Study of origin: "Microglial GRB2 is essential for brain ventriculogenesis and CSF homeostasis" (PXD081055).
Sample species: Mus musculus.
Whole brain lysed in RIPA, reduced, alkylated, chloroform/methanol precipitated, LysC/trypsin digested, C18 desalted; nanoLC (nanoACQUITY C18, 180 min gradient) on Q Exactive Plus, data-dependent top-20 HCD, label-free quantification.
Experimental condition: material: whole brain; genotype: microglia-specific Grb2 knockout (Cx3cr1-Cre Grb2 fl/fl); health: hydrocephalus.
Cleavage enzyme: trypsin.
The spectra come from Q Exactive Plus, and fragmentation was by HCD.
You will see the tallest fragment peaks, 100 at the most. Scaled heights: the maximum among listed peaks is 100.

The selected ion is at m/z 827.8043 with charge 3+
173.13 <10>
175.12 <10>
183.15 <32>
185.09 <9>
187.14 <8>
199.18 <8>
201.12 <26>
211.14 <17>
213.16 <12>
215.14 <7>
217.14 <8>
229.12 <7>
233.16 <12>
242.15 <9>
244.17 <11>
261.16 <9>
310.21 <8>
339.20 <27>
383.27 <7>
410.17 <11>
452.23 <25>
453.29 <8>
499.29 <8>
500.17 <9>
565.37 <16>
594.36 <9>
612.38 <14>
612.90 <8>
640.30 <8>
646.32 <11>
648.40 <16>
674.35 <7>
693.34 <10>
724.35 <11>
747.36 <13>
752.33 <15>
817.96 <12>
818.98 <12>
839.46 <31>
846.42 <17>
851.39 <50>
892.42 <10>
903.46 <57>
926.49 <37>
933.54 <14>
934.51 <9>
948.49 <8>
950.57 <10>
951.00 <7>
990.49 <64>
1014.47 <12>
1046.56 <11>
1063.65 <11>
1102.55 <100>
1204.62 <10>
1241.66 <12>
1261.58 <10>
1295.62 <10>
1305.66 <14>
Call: AGLGSIIPLQLLTTLSPLEM(+15.99)ELR, 99%
Modifications: oxidation on M20; Theoretical neutral mass: 2480.3924 Da; Mass error: -0.5 ppm; Cleavages seen: 10 of 22; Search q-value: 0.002; From protein: HECT domain E3 ubiquitin protein ligase 4 (Hectd4, E9Q2E4); Residues: 4264-4286; Organism: Mus musculus; Residues the ladder does not order: A1-L3, G4-I6, P8-Q10, T14-L15, P17-L22
Labelled peaks:
175.12: y1
903.46: y7
452.23: y7++
990.49: y8
1204.62: y10
1305.66: y11
242.15: b3
499.29: b6
612.38: b7
950.57: b10
1063.65: b11
839.46: y7-CH4SO
926.49: y8-CH4SO
594.36: b7-H2O
933.54: b10-NH3
339.20: int PLQ
565.37: int PLQLL